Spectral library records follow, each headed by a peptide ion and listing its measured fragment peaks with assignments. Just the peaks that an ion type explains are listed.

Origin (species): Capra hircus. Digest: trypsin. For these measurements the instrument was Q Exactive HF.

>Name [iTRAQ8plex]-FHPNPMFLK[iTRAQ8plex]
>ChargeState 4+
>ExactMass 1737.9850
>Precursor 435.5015
m/z,интенсивность,отнесение
104.053,27,imm M
110.071,145,imm H
184.108,62,int. PN-CO
201.106,37,int. PM-CO
212.103,191,int. PN
229.101,30,int. PM
295.172,123,b2++
309.156,88,int. PNP
400.720,1000,b4++
424.282,36,a1
449.247,379,b5++
451.316,331,y1
452.275,204,b1
514.770,38,b6++
561.344,110,a2
564.401,63,y2
589.338,322,b2
800.433,61,b4
//
Confidence: 99%

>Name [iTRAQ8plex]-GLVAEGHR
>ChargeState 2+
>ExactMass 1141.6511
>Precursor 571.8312
m/z,интенсивность,отнесение
110.071,667,imm H
143.118,155,int. VA-CO
158.093,184,y1-NH3
171.114,112,int. VA
175.119,1000,y1
195.088,214,int. GH
295.153,212,y2-NH3
312.180,109,y2
352.173,126,y3-NH3
362.231,474,b1
369.200,513,y3
447.320,143,a2
475.315,263,b2
498.246,103,y4
552.262,119,y5-NH3
569.284,176,y5
574.383,298,b3
645.423,135,b4
668.353,392,y6
774.470,122,b5
831.490,149,b6
//
Confidence: 99%